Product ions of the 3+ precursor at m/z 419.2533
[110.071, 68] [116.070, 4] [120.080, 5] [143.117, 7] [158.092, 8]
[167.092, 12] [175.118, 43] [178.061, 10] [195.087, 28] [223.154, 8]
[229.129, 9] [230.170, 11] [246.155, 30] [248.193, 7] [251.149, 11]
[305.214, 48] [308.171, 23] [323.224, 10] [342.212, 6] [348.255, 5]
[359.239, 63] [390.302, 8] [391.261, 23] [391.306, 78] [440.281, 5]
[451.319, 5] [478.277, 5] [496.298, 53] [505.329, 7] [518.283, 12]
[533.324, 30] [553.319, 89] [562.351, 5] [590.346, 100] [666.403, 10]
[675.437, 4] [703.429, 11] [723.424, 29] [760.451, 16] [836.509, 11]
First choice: (tmtpro)-DLGLGHLAR
Confidence: secure, 99%
Modified residues: a TMTpro tag on the N-terminus; Error: +0.9 ppm; Intensity explained: 79%; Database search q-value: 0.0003; Organism: Mus musculus; Neutral mass: 1254.738 Da; Order taken from the database: none
Ion assignments:
[110.071, 68](Imm-H) [116.070, 4](?) [120.080, 5](?) [143.117, 7](?) [158.092, 8](y(1)-NH3)
[167.092, 12](internal-GH-CO) [175.118, 43](y(1)) [178.061, 10](?) [195.087, 28](internal-GH) [223.154, 8](internal-HL-CO)
[229.129, 9](y(2)-NH3) [230.170, 11](?) [246.155, 30](y(2)) [248.193, 7](?) [251.149, 11](internal-HL)
[305.214, 48](intact tag) [308.171, 23](internal-LGH) [323.224, 10](?) [342.212, 6](y(3)-NH3) [348.255, 5](?)
[359.239, 63](y(3)) [390.302, 8](?) [391.261, 23](?) [391.306, 78](?) [440.281, 5](?)
[451.319, 5](?) [478.277, 5](?) [496.298, 53](y(4)) [505.329, 7](a(2)) [518.283, 12](?)
[533.324, 30](b(2)) [553.319, 89](y(5)) [562.351, 5](a(3)) [590.346, 100](b(3)) [666.403, 10](y(6))
[675.437, 4](a(4)) [703.429, 11](b(4)) [723.424, 29](y(7)) [760.451, 16](b(5)) [836.509, 11](y(8))

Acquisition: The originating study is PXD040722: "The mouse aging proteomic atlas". The sample under study is from Mus musculus. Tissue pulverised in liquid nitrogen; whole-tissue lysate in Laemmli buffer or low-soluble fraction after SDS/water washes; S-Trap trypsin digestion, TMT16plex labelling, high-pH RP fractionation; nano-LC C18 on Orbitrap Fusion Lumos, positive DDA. Sample details: strain: C57BL/6J; genotype: wild type; mixed in run: ages 6, 15, 24 and 30 months. Enzymatic digestion was performed using trypsin. The data come from Orbitrap Fusion Lumos.